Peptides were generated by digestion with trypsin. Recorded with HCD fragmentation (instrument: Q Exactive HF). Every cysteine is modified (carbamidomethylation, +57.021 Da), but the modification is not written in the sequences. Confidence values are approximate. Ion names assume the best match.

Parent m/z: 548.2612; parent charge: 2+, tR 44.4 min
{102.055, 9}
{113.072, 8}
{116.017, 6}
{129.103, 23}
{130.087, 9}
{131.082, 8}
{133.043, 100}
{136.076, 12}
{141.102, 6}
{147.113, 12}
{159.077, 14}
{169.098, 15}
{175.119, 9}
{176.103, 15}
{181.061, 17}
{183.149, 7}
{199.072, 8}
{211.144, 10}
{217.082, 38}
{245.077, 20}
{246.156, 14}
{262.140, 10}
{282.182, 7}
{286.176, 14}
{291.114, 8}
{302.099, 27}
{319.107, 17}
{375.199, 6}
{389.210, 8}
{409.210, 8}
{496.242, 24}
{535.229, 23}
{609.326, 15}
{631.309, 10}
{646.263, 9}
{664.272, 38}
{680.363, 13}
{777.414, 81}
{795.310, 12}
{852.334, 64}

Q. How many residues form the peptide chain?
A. 10 residues in total.

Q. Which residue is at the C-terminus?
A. Residue: lysine (K).

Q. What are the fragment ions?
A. y1-H2O 129.10, y1-NH3 130.09, a2 131.08, imm. C(cam) 133.04, y1 147.11, b2 159.08, y2 262.14, internal PAL 282.18, a3 291.11, b3 319.11, y7 2+ 389.21, y3 409.21, y4 496.24, y5 609.33, internal PALSFD 631.31, y6 680.36, y7 777.41

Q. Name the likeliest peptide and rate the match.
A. TGCPALSFDK - 0.99

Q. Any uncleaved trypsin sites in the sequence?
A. Zero missed sites.